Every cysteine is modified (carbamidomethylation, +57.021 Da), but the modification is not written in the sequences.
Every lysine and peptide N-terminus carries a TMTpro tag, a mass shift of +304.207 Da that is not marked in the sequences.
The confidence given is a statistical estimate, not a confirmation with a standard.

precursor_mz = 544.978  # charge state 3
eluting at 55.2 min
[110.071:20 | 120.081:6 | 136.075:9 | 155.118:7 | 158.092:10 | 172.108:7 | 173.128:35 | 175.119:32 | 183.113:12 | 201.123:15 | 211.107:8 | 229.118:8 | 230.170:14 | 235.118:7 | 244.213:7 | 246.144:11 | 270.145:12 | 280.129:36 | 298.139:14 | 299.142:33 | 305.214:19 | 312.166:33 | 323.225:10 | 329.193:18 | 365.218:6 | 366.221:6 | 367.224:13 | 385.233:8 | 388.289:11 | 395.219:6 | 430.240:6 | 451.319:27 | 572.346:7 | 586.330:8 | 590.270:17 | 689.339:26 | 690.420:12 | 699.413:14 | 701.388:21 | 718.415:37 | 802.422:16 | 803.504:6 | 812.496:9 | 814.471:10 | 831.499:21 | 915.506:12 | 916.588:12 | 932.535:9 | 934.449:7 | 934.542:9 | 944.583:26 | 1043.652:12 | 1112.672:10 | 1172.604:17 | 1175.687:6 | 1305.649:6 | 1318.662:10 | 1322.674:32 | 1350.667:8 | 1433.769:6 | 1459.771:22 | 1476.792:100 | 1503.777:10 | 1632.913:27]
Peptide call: RGAEIIVCTPGR (prob. 99%)
Monoisotopic mass: 1631.9102 Da | Share of listed intensity explained: 39% | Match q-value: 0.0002 | Organism: Mus musculus | Measured neutral mass: 1631.912 Da | Residues the ladder does not order: G2-E4
Identified fragments:
y1 175.119
y3 329.193
y4 430.240
y5 590.270
y6 689.339
y7 802.422
y8 915.506
y11 1172.604
b4 718.415
b5 831.499
b6 944.583
b7 1043.652
b10(2+) 701.388
y1-17 158.092
y3-17 312.166
b3-17 572.346
b5-17 814.471
a4 690.420
a5 803.504
a6 916.588
parent 1632.913
intact tag 305.214

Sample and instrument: The sample analysed here came from Mus musculus. Conditions of this sample: material: chondrocytes; extract: total protein (unenriched); fraction: 03. Protein digestion was performed with trypsin. MS used: Orbitrap Fusion Lumos.